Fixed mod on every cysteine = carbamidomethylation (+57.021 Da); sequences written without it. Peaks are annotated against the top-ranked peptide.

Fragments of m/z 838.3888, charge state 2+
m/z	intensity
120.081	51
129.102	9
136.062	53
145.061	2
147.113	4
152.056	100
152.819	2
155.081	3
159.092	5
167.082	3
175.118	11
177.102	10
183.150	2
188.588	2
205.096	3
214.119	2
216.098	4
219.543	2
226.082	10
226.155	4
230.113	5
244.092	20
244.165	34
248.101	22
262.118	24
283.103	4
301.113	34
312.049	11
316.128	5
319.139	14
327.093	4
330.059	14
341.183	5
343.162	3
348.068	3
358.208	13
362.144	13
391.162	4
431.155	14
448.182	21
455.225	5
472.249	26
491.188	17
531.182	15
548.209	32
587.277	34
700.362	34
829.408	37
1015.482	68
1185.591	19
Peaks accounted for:
  147.11 y1 +K
  244.17 y2 +P
  358.21 y3 +N
  472.25 y4 +N
  587.28 y5 +D
  700.36 y6 +I
  829.41 y7 +E
  1015.48 y8 +W
  1185.59 y10 +GL
  248.10 b2 +[Carbamyl]-GF
  362.14 b3 +N
  491.19 b4 +E
  548.21 b5 +G
  129.10 y1-H2O
  226.16 y2-H2O
  341.18 y3-NH3
  455.23 y4-NH3
  531.18 b5-NH3
  216.10 internal-NE-CO
  226.08 internal-NE-H2O
  244.09 internal-NE
  262.12 internal-FN
  283.10 internal-NEG-H2O
  301.11 internal-NEG
  316.13 internal-WE
  343.16 internal-IDN
  391.16 internal-FNE
  448.18 internal-FNEG
  120.08 immonium F
  159.09 immonium W
Best match: [Carbamyl]-GFNEGLWEIDNNPK, probability 0.85
PTMs: carbamylation on the N-terminus
Calculated mass: 1674.7638 Da
Precursor error: -0.4 ppm
Intensity explained: 69%
Bonds covered: 12 of 13
Organism: Homo sapiens
Neutral mass: 1674.763 Da
Stretches of unproven order: G1-F2

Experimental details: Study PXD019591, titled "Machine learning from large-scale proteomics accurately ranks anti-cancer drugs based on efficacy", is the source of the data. The sample originates from Homo sapiens. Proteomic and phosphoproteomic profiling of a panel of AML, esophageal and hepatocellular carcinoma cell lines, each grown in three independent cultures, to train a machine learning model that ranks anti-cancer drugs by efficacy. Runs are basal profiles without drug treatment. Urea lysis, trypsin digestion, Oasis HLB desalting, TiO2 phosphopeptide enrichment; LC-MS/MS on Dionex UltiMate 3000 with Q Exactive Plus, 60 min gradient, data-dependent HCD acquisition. Peptides were generated by digestion with trypsin. Mass spectrometer used: Q Exactive Plus.